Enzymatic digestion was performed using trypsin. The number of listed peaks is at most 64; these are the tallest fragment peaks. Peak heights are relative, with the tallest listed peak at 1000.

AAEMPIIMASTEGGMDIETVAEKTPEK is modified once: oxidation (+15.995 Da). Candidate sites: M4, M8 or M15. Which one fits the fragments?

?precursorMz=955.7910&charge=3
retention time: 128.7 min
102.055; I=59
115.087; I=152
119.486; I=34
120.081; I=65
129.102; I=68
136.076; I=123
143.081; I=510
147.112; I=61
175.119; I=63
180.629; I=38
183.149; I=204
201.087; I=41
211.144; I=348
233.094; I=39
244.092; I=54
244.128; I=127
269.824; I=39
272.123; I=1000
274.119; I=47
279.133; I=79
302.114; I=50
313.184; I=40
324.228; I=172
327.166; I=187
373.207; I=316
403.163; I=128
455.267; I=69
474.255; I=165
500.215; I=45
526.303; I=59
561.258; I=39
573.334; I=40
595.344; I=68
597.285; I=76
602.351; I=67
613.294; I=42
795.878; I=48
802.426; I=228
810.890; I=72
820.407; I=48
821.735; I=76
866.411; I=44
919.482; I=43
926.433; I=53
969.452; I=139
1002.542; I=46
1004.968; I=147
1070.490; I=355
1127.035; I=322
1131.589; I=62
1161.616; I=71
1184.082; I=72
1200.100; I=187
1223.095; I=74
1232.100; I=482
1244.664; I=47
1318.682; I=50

The modified site is M15, giving AAEMPIIMASTEGGM[Oxidation]DIETVAEKTPEK. When tested against y15^2 at 810.890, y18^2 at 969.452 and y19^2 at 1004.968, the placement at M15 holds and the placement at M8 does not. When tested against y20^2 at 1070.490, y21^2 at 1127.035 and y23^2 at 1232.100, the placement at M15 holds and the placement at M4 does not.

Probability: 0.99
Fragment matches: 147.112 is y1; 373.207 is y3; 474.255 is y4; 602.351 is y5; 802.426 is y7; 1002.542 is y9; 1131.589 is y10; 1244.664 is y11; 810.890 is y15^2; 969.452 is y18^2; 1004.968 is y19^2; 1070.490 is y20^2; 1127.035 is y21^2; 1232.100 is y23^2; 143.081 is b2; 272.123 is b3; 403.163 is b4; 500.215 is b5; 613.294 is b6; 129.102 is y1-H2O; 866.411 is y16-H2O^2; 1200.100 is y23-CH4SO^2; 1223.095 is y23-H2O^2; 115.087 is a2; 244.128 is a3; 183.149 is int(PI-CO); 201.087 is int(AE); 211.144 is int(PI); 244.092 is int(EGG); 324.228 is int(PII); 455.267 is int(MPII); 526.303 is int(PIIMA); 102.055 is Imm-E